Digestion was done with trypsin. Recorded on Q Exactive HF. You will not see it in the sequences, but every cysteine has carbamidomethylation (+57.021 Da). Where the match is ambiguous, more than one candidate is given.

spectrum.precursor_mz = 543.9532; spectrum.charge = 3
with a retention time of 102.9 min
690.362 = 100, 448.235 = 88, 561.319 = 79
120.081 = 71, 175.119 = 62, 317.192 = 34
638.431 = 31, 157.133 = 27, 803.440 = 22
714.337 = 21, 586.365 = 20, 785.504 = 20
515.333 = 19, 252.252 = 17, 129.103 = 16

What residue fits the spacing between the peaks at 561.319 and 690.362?
Gap: 129.043 | Match: glutamate (E) | Residue mass: 129.043

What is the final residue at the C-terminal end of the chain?
Arginine, symbol R.

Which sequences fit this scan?
TTGPDLELIELMAAR
Posterior probability: 99%
Could also be: none close

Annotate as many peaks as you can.
- y1, 175.119
- y3, 317.192
- y4, 448.235
- y5, 561.319
- y6, 690.362
- b7, 714.337
- y7, 803.440

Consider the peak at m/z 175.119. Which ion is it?
The ion at m/z 175.119 is y1, corresponding to the last residue (R), charge 1+.

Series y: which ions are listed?
y1, y3, y4, y5, y6 and y7.

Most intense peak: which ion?
The peak at m/z 690.362 is assigned to y6, which represents the last 6 residues (ELMAAR), charge 1+.

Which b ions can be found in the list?
b7.